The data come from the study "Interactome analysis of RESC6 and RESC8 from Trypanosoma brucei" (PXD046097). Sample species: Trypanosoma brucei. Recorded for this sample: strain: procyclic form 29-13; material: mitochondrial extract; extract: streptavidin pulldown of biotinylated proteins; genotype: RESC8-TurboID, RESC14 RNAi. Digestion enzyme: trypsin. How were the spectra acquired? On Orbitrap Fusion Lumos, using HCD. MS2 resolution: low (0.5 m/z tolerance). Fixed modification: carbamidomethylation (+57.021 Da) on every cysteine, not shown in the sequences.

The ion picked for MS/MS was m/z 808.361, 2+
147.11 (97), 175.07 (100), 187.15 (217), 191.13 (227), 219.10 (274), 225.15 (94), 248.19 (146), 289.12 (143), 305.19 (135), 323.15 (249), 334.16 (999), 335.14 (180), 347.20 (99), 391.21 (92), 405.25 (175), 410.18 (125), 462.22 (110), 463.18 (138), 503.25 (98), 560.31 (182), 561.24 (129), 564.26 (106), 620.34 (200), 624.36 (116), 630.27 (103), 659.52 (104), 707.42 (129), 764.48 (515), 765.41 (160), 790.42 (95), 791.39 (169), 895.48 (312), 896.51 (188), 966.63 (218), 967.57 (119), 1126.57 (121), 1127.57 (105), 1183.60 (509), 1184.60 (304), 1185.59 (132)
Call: FADVGCAMGSGTDVTK
Probability: 99%
Calculated mass: 1614.7018 Da
Matched intensity: 65%
Cleavages seen: 13 of 15
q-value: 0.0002
Protein: Calcium motive p-type ATPase, putative (Tb09.244.2570, Q38CW7)
Measured neutral mass: 1614.707 Da
Stretches of unproven order: F1-A2, G11-T12
Peak assignments:
y1	147.11
y2	248.19
y3	347.20
y4	462.22
y6	620.34
y7	707.42
y8	764.48
y9	895.48
y10	966.63
y11	1126.57
y12	1183.60
b2	219.10
b3	334.16
a2	191.13
a4	405.25
y8 iso1	765.41
y9 iso1	896.51
y10 iso1	967.57
y11 iso1	1127.57
y12 iso1	1184.60